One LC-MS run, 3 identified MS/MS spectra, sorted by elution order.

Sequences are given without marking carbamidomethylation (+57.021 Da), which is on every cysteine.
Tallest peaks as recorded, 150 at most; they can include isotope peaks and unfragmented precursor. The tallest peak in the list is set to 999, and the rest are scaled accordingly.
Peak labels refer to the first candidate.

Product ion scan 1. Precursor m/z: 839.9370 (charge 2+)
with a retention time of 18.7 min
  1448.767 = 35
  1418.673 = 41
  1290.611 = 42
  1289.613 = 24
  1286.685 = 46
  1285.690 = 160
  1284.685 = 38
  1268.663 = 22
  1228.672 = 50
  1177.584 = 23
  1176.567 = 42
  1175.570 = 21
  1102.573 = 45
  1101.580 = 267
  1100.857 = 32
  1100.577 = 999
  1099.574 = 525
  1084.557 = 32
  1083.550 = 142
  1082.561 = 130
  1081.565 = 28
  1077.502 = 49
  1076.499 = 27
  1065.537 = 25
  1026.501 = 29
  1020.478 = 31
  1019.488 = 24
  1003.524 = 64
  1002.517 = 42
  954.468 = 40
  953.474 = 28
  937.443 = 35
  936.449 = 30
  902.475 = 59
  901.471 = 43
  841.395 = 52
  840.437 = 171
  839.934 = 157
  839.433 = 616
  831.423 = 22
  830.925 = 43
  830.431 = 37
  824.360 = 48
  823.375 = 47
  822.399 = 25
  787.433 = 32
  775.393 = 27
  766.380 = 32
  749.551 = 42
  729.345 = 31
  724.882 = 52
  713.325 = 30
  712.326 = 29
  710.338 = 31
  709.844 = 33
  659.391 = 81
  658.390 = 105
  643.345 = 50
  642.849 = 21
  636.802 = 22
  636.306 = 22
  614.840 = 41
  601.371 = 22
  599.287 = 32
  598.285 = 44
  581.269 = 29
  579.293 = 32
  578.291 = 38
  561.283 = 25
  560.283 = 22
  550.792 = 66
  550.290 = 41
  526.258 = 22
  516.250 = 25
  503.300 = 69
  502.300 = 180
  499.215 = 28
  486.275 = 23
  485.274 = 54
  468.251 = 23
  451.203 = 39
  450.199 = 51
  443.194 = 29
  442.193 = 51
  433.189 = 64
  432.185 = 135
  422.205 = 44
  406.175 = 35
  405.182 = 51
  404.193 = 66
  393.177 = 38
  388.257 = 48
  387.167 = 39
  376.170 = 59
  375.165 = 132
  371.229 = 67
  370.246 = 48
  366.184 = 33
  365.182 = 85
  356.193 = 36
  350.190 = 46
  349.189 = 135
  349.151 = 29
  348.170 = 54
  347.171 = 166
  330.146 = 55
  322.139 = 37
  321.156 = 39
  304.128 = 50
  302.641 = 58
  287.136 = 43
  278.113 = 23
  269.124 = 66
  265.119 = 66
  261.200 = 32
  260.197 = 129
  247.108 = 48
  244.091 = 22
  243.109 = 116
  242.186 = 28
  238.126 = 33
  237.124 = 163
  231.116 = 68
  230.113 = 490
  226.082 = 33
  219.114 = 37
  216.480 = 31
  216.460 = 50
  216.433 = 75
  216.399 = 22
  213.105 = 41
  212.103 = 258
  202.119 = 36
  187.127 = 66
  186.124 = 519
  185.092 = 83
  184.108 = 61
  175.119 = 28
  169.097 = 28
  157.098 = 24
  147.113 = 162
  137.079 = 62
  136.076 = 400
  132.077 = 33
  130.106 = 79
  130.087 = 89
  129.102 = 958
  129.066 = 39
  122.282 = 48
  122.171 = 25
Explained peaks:
147.113,y(1)
260.197,y(2)
388.257,y(3)
502.300,y(4)
601.371,y(5)
658.390,y(6)
787.433,y(7)
901.471,y(8)
1002.517,y(9)
1099.574,y(10)
550.290,y(10)(2+)
1284.685,y(12)
642.849,y(12)(2+)
129.066,b(2)
230.113,b(3)
393.177,b(4)
450.199,b(5)
578.291,b(6)
1019.488,b(10)
1076.499,b(11)
1175.570,b(12)
1289.613,b(13)
129.102,y(1)-H2O
130.087,y(1)-NH3
242.186,y(2)-H2O
370.246,y(3)-H2O
371.229,y(3)-NH3
485.274,y(4)-NH3
1081.565,y(10)-H2O
1082.561,y(10)-NH3
766.380,y(14)-NH3(2+)
212.103,b(3)-H2O
375.165,b(4)-H2O
432.185,b(5)-H2O
560.283,b(6)-H2O
636.306,b(13)-H2O(2+)
636.802,b(13)-NH3(2+)
202.119,a(3)
365.182,a(4)
422.205,a(5)
830.431,p-NH3(2+)
304.128,TYG-H2O internal
322.139,TYG internal
349.189,YGK internal
356.193,NQL internal
442.193,PTNE internal
499.215,PTNEG internal
598.285,PTNEGV internal
136.076,Imm-Y
130.106,y(1)-H2O+i
137.079,Imm-Y+i
213.105,b(3)-H2O+i
231.116,b(3)+i
261.200,y(2)+i
350.190,YGK internal+i
366.184,a(4)+i
376.170,b(4)-H2O+i
433.189,b(5)-H2O+i
443.194,PTNE internal+i
486.275,y(4)-NH3+i
503.300,y(4)+i
550.792,y(10)(2+)+i
561.283,b(6)-H2O+i
579.293,b(6)+i
599.287,PTNEGV internal+i
643.345,y(12)(2+)+i
659.391,y(6)+i
830.925,p-NH3(2+)+i
831.423,p-NH3(2+)+2i
902.475,y(8)+i
1003.524,y(9)+i
1077.502,b(11)+i
1100.577,y(10)+i
1101.580,y(10)+2i
1176.567,b(12)+i
1285.690,y(12)+i
1286.685,y(12)+2i
1290.611,b(13)+i
Peptide: GATYGKPTNEGVNQLK selected as M+2
Estimated confidence: 0.99
PTMs: none
Backbone bonds with an ion: 14 of 15
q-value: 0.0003

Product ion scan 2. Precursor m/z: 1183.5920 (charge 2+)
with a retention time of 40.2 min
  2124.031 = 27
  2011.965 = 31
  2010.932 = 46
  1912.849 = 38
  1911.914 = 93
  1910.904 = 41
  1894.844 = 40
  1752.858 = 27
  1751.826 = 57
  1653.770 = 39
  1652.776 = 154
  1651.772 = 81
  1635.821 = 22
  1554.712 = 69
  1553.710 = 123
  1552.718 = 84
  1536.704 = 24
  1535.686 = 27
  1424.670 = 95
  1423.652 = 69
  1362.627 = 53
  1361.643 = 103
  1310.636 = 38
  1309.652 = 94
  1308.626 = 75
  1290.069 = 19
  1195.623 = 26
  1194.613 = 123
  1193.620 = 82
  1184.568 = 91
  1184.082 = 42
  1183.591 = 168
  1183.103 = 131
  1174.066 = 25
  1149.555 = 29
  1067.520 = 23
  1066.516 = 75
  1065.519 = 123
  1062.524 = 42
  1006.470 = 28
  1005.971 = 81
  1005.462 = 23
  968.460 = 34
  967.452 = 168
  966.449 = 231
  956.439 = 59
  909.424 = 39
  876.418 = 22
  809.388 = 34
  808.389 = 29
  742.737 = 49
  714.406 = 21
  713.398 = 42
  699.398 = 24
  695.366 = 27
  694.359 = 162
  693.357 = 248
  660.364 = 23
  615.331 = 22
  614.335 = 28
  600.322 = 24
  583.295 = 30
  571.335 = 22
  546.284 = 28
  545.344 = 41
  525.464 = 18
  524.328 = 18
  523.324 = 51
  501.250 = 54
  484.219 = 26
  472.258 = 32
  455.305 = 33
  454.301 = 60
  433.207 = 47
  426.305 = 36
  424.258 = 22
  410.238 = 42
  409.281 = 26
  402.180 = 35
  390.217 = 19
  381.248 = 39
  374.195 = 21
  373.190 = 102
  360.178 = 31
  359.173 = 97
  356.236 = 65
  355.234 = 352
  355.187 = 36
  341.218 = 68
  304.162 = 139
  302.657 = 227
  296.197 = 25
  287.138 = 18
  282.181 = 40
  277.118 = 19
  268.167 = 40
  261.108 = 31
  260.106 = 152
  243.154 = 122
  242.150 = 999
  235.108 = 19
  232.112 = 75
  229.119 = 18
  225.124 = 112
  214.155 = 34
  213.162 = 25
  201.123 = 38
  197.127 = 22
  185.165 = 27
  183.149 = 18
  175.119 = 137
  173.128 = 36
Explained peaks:
175.119,y(1)
304.162,y(2)
433.207,y(3)
546.284,y(4)
693.357,y(5)
808.389,y(6)
909.424,y(7)
966.449,y(8)
1065.519,y(9)
1193.620,y(10)
1308.626,y(11)
1423.652,y(12)
1552.718,y(13)
1651.772,y(14)
1910.904,y(16)
1005.462,y(17)(2+)
242.150,b(2)
355.234,b(3)
454.301,b(4)
614.335,b(5)
713.398,b(6)
287.138,y(2)-NH3
1535.686,y(13)-NH3
225.124,b(2)-NH3
214.155,a(2)
426.305,a(4)
1174.066,p-NH3(2+)
185.165,IV-CO internal
201.123,VE-CO internal
213.162,IV internal
229.119,VE internal
232.112,VC-CO internal
260.106,VC internal
341.218,QIV internal
359.173,VCV internal
373.190,IVC internal
472.258,IVCV internal
501.250,QIVC internal
243.154,b(2)+i
261.108,VC internal+i
356.236,b(3)+i
360.178,VCV internal+i
374.195,IVC internal+i
455.305,b(4)+i
694.359,y(5)+i
695.366,y(5)+2i
714.406,b(6)+i
809.388,y(6)+i
967.452,y(8)+i
968.460,y(8)+2i
1005.971,y(17)(2+)+i
1006.470,y(17)(2+)+2i
1066.516,y(9)+i
1067.520,y(9)+2i
1194.613,y(10)+i
1195.623,y(10)+2i
1553.710,y(13)+i
1554.712,y(13)+2i
1652.776,y(14)+i
1653.770,y(14)+2i
1911.914,y(16)+i
Peptide: LQIVCVVEDDKVGTDFLEER selected as M+2
Estimated confidence: 0.99
PTMs: only the fixed ones
Backbone bonds with an ion: 18 of 19
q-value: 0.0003

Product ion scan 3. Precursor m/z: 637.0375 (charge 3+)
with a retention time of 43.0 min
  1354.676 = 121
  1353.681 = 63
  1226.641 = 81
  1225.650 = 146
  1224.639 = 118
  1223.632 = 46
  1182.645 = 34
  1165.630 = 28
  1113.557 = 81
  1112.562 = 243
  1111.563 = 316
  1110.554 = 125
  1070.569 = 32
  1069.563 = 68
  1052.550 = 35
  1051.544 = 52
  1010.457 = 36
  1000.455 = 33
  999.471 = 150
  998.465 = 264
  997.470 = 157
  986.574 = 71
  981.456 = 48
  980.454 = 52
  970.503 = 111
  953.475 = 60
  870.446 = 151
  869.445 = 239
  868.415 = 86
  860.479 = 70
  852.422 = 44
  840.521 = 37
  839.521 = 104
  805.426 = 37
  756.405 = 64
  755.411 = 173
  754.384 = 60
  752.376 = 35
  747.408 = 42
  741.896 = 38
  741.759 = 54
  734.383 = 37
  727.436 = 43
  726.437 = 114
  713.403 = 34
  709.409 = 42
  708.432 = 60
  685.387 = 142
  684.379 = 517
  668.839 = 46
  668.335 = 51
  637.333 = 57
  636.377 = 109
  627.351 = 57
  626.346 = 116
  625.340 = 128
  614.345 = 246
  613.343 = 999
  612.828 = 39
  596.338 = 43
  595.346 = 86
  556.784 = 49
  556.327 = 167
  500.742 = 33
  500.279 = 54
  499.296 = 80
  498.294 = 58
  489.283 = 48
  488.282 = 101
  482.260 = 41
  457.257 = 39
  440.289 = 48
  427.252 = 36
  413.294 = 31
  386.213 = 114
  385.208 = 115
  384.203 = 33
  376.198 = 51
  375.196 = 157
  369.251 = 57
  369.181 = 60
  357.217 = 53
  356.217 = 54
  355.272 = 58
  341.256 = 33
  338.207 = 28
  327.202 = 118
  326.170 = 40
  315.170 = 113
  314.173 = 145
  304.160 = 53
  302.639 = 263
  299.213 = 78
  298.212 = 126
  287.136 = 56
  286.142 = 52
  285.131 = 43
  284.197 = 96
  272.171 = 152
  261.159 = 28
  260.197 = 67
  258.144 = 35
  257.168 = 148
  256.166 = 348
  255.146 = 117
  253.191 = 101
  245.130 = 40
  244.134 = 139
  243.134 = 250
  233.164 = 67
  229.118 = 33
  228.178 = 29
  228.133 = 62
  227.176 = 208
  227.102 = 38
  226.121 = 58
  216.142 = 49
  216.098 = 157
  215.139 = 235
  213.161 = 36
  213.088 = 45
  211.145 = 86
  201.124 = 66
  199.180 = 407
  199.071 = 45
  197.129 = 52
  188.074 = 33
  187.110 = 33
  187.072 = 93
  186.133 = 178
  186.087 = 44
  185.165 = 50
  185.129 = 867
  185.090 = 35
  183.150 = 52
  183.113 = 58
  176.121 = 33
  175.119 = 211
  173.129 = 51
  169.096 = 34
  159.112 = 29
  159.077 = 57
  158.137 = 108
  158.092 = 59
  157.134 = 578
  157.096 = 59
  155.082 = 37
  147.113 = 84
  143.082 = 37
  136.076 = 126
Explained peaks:
175.119,y(1)
272.171,y(2)
499.296,y(4)
556.327,y(5)
613.343,y(6)
684.379,y(7)
755.411,y(8)
869.445,y(9)
970.503,y(10)
1069.563,y(11)
1182.645,y(12)
227.176,b(2)
284.197,b(3)
726.437,b(7)
839.521,b(8)
158.092,y(1)-NH3
255.146,y(2)-NH3
369.181,y(3)-NH3
852.422,y(9)-NH3
953.475,y(10)-NH3
1051.544,y(11)-H2O
1165.630,y(12)-NH3
595.346,b(6)-H2O
708.432,b(7)-H2O
199.180,a(2)
186.087,AGG internal
228.133,GGL internal
286.142,GVE internal
287.136,TNA internal
176.121,y(1)+i
228.178,b(2)+i
614.345,y(6)+i
685.387,y(7)+i
727.436,b(7)+i
840.521,b(8)+i
870.446,y(9)+i
1052.550,y(11)-H2O+i
1070.569,y(11)+i
Peptide: LLGVETLIVTNAAGGLNPR selected as M+1
Estimated confidence: 0.99
PTMs: none
Backbone bonds with an ion: 13 of 18
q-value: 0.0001

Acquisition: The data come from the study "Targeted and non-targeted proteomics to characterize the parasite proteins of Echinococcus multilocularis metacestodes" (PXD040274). Sample source (organism): Echinococcus multilocularis. Sample conditions: material: metacestode vesicle tissue; method: nanoLC C18, Q Exactive, data-dependent label-free. Proteins were digested with trypsin. Fragmentation was carried out by HCD.